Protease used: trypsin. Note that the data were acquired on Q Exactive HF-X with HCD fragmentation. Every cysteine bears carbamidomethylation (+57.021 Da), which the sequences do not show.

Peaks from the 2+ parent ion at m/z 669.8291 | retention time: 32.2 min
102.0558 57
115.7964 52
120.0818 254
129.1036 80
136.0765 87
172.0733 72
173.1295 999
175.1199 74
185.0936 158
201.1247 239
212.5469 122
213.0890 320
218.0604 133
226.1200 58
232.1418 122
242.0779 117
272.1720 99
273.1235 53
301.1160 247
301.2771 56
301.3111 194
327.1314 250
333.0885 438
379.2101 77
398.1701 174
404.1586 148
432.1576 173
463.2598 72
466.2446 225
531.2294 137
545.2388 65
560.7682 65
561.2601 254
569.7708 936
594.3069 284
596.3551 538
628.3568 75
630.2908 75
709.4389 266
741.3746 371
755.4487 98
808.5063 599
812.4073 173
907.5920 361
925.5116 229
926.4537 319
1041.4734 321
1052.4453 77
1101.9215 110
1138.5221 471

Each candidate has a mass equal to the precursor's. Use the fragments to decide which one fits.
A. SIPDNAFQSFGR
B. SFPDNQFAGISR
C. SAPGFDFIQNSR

Answer: A
The matched b and y ions number 12 for A, 1 for B and 1 for C.

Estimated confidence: very strong
Peak annotations: y1 +R 175.1199 | y2 +G 232.1418 | y3 +F 379.2101 | y4 +S 466.2446 | y5 +Q 594.3069 | y6 +F 741.3746 | y7 +A 812.4073 | y8 +N 926.4537 | y9 +D 1041.4734 | y10 +P 1138.5221 | y10²⁺ 569.7708 | b2 +SI 201.1247 | y10-H2O²⁺ 560.7682 | y10-NH3²⁺ 561.2601 | a2 173.1295 | int PD-CO 185.0936 | int PD 213.0890 | int DNA 301.1160 | int PDN 327.1314 | int PDNA 398.1701 | int PDNAF 545.2388 | immonium F 120.0818